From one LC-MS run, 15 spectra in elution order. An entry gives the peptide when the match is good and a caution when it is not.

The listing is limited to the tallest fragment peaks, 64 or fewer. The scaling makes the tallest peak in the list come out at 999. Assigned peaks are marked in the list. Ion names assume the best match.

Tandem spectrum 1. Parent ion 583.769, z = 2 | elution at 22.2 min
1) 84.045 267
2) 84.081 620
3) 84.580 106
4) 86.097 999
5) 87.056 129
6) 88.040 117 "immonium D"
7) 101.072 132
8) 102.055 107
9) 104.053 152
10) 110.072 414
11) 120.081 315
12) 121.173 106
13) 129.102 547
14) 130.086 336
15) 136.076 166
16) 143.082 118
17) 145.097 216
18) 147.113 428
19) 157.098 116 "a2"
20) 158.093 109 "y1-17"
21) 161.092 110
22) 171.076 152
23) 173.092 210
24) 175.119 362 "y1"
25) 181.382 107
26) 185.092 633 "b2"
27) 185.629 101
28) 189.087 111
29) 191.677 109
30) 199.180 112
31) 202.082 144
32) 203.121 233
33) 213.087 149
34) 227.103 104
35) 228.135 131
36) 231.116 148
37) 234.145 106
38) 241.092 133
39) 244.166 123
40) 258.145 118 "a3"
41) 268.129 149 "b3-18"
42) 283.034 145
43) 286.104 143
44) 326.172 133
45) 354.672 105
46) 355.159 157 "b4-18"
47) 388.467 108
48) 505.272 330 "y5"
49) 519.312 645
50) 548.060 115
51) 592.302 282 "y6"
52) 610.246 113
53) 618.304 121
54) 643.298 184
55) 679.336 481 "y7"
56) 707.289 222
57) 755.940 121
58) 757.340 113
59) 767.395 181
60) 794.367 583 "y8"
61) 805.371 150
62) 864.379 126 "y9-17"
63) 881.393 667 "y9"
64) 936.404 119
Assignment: [+42.0106]-AATSDSSGSSVR [firm, 99%]
Explained intensity: 29% | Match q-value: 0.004

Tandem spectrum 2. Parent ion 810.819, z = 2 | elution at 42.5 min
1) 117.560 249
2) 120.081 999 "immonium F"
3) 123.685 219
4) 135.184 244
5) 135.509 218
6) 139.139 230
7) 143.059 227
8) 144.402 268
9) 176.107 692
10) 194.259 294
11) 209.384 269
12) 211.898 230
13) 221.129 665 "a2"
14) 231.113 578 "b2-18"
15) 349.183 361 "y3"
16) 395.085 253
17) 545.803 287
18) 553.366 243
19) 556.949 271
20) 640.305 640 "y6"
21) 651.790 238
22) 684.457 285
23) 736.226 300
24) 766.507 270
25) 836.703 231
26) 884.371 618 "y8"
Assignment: FTEDDEDEGSFSSR [tentative, 60%]; else something else [tentative, 40%]

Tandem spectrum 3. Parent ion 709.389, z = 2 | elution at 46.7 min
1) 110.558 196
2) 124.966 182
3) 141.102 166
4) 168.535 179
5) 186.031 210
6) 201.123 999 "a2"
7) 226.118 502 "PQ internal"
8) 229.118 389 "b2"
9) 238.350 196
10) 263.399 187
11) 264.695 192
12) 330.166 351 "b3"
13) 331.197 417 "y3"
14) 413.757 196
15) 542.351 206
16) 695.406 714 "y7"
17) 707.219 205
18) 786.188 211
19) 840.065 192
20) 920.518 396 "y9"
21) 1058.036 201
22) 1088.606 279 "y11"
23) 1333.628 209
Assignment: DITPAPQPAPVPSK [good, 90%]
Explained intensity: 58% | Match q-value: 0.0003

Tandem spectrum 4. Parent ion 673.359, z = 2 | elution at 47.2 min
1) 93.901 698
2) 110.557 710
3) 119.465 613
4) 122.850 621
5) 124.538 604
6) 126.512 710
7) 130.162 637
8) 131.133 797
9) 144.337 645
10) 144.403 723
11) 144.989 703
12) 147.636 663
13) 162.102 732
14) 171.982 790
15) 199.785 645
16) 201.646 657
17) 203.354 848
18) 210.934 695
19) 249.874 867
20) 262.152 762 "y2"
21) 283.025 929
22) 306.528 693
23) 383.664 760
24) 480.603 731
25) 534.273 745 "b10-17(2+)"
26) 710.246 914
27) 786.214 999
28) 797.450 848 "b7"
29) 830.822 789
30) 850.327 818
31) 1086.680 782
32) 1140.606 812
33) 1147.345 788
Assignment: RLELLGDSAESR [tentative, 60%]; else something else [tentative, 40%]

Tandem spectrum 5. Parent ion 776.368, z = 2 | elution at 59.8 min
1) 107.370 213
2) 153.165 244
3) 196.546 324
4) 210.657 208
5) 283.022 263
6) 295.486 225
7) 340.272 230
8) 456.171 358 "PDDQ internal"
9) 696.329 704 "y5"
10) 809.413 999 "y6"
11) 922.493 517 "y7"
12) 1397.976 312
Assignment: SSPDDQILYQTER [good, 90%]
Explained intensity: 56% | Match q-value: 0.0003

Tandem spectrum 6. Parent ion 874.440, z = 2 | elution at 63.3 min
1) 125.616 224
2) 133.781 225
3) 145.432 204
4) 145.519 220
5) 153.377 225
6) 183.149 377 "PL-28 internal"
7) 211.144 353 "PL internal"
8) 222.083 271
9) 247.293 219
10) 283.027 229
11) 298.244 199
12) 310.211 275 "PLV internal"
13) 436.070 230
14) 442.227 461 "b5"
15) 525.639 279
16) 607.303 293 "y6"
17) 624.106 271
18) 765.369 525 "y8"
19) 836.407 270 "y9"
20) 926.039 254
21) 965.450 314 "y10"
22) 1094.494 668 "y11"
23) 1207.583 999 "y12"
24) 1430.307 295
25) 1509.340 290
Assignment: GSSPLVLEEASASQASSK [good, 90%]
Explained intensity: 56% | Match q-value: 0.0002

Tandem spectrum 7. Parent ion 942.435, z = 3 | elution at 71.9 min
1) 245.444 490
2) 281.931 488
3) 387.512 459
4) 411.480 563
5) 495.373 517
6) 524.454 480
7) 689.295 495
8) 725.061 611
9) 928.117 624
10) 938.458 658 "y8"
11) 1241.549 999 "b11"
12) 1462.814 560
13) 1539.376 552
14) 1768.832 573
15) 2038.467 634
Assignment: QQSLMTSHGRDC[+57.0215]RMQADSLGDLYR [tentative, 60%]; else something else [tentative, 40%]

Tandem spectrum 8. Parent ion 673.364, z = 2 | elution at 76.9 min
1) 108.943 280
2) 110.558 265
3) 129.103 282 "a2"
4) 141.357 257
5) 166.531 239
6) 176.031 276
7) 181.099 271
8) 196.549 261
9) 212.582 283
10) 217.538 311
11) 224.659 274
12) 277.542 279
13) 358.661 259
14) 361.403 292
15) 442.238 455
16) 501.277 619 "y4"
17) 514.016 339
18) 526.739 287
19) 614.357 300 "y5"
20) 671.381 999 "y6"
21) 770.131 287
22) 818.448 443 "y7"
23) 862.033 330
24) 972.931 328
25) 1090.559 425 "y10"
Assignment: VGVGTNFGLPQTR [good, 90%]
Explained intensity: 36% | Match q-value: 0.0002

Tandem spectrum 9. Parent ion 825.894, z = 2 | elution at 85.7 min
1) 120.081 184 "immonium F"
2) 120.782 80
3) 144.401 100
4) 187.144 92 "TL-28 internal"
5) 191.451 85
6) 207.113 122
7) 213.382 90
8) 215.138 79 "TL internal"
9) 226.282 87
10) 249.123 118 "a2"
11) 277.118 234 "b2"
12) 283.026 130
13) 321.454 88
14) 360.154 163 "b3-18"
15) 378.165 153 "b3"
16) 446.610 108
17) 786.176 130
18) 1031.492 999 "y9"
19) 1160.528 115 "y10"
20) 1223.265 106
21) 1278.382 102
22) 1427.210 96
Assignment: FETLEPEMNNLGTR [good, 90%]
Explained intensity: 62% | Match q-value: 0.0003

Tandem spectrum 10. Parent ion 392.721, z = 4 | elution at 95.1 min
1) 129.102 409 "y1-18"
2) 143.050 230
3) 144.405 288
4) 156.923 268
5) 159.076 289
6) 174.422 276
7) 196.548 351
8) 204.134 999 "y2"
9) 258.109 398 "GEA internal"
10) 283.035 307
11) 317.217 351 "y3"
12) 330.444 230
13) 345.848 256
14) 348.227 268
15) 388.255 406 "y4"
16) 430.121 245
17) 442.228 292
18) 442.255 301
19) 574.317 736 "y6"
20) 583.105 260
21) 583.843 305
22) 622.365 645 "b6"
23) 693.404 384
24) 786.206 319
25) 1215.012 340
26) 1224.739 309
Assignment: KHGSVIMAAVGEAIGK [good, 90%]
Explained intensity: 42% | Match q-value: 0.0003

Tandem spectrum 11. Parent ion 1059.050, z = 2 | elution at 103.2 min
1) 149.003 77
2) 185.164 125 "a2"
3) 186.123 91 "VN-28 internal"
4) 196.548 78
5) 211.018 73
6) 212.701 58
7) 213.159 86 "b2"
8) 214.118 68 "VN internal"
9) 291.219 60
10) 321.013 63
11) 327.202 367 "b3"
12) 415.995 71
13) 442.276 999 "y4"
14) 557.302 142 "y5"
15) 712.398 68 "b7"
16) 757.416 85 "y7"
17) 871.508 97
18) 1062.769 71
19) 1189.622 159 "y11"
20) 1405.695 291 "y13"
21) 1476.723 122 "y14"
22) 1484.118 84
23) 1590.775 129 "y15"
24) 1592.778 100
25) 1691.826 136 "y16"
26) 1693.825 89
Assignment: LVNVTNASEMSTLTVDPAVR [firm, 99%]
Explained intensity: 76% | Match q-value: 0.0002

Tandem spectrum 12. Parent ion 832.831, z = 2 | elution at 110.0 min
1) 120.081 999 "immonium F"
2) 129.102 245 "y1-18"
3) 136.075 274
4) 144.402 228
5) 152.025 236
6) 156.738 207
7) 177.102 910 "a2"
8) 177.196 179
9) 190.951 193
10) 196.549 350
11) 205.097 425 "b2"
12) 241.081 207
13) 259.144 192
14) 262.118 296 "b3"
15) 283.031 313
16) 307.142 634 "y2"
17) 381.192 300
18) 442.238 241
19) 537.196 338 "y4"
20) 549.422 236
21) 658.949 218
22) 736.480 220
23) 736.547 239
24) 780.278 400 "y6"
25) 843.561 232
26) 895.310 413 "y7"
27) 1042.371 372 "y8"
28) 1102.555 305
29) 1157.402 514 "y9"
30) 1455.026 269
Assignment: GFGFVDFDNEDDC[+57.0215]K [firm, 99%]
Explained intensity: 54% | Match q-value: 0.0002

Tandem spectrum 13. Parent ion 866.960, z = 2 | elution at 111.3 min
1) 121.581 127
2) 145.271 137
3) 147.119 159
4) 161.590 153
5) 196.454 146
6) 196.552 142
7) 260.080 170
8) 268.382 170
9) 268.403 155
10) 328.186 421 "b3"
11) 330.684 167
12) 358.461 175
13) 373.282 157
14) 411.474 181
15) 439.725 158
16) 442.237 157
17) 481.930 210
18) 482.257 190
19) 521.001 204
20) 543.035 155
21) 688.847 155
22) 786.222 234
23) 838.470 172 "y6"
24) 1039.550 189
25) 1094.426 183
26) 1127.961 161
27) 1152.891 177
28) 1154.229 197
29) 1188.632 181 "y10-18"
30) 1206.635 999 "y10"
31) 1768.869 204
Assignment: VDLAQPAEAIHNWIR [tentative, 60%]; else something else [tentative, 40%]

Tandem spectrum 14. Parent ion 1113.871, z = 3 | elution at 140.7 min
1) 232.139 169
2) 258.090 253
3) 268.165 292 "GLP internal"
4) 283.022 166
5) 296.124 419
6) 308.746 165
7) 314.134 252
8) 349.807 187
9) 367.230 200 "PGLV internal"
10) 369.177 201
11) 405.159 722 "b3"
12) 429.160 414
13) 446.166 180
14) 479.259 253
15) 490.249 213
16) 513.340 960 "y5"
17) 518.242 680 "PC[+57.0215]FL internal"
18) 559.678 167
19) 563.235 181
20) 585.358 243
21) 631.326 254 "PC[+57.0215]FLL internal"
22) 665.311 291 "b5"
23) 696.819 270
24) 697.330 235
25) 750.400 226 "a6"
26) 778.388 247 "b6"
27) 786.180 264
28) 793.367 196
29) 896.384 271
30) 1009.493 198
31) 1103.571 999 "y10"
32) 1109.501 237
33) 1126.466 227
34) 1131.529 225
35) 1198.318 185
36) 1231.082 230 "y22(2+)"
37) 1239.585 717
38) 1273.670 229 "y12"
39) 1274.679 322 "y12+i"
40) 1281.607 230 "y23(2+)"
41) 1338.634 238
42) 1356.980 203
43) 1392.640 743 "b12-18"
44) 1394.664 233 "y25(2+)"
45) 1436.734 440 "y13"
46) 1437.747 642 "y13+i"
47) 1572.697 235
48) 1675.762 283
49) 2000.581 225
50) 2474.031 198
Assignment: FPC[+57.0215]FLLTEGEESNEHIYGLPSNEYPGLVK [good, 90%]
Explained intensity: 50% | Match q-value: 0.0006

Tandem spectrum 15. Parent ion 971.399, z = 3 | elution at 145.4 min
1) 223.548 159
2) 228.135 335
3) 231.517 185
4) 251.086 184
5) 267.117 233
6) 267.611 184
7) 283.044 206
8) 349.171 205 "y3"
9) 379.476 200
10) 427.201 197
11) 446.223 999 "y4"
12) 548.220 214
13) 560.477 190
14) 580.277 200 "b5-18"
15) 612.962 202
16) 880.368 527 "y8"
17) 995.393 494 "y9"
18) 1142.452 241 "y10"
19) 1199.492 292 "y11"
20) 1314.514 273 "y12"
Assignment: LTYGYYFGGDAGDAFDGFDFGDDPSDK [good, 90%]
Explained intensity: 56% | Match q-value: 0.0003

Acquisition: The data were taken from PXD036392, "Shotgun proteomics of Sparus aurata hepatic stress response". Origin (species): Sparus aurata. Digestion enzyme: trypsin. MS instrument: Q Exactive.